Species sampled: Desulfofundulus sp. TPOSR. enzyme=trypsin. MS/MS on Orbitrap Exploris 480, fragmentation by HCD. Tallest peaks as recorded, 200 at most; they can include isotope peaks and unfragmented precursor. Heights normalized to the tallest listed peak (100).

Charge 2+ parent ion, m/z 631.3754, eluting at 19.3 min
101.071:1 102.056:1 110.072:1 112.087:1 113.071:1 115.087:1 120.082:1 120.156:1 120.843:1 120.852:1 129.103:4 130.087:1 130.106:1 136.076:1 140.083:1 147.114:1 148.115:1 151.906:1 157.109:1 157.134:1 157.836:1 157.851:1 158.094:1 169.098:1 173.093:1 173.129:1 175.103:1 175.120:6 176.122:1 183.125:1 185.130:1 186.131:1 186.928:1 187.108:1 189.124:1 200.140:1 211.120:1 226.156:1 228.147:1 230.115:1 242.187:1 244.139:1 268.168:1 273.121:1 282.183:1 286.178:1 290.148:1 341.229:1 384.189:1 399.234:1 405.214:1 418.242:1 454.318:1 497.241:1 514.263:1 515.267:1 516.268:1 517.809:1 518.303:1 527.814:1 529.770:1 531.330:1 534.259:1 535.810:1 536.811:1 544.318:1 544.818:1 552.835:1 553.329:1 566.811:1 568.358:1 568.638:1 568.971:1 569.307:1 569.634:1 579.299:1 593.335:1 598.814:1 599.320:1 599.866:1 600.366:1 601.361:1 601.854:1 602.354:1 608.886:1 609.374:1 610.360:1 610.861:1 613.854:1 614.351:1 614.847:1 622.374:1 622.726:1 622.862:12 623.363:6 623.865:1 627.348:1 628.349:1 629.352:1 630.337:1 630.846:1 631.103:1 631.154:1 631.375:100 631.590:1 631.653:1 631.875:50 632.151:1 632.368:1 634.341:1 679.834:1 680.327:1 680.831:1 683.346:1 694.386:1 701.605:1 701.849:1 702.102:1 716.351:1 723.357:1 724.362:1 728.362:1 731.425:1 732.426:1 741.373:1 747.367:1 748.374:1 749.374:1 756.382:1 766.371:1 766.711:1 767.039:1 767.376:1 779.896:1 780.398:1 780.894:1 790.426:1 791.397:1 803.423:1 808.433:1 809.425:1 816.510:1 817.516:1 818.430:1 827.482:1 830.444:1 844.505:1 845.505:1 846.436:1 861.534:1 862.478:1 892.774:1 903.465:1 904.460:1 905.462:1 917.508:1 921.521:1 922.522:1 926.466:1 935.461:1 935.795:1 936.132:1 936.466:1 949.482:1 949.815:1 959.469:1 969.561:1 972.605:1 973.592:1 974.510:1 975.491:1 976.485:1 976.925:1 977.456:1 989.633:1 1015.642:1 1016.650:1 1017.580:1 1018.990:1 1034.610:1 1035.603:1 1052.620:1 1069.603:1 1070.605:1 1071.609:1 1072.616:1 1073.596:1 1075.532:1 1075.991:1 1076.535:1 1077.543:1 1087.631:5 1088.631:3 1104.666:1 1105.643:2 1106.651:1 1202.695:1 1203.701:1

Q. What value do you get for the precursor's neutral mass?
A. Using (m/z − 1.00728) × 2, the mass is 1260.736 Da.

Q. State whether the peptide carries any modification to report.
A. No modification to report.

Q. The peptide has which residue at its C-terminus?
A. R = arginine.

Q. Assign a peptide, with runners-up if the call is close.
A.
* RALLNYLKDR (confidence 99%)

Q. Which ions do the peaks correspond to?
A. y1 at 175.120, y2 at 290.148, y3 at 418.242, y4 at 531.330, y5 at 694.386, y6 at 808.433, y7 at 921.521, y8 at 1034.610, y8 2+ at 517.809, y9 at 1105.643, y9 2+ at 553.329, b2 at 228.147, b3 at 341.229, b4 at 454.318, b5 at 568.358, b6 at 731.425, b7 at 844.505, b8 at 972.605, b9 at 1087.631, b9 2+ at 544.318, y1-H2O at 157.109, y1-NH3 at 158.094, y2-NH3 at 273.121, y6-H2O at 790.426, y6-NH3 at 791.397, y8-NH3 at 1017.580, b2-NH3 at 211.120, b7-NH3 at 827.482, b9-NH3 at 1070.605, b9-NH3 2+ at 535.810, a7 at 816.510, precursor-H2O 2+ at 622.374, precursor-NH3 2+ at 622.862, precursor 2+ at 631.375, internal AL-CO at 157.134, internal AL at 185.130, internal LK at 242.187, imm R-NH3 at 112.087, imm Y at 136.076, y1 isotope at 176.122, b9 2+ isotope at 544.818, precursor-NH3 2+ isotope at 623.363, precursor-NH3 2+ 2nd isotope at 623.865, precursor 2+ isotope at 631.875, b6 isotope at 732.426, a7 isotope at 817.516, b7 isotope at 845.505, y7 isotope at 922.522, b9-NH3 isotope at 1071.609, b9-NH3 2nd isotope at 1072.616, b9 isotope at 1088.631, y9 isotope at 1106.651

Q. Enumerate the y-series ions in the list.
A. y1, y2, y3, y4, y5, y6, y7, y8 and y9.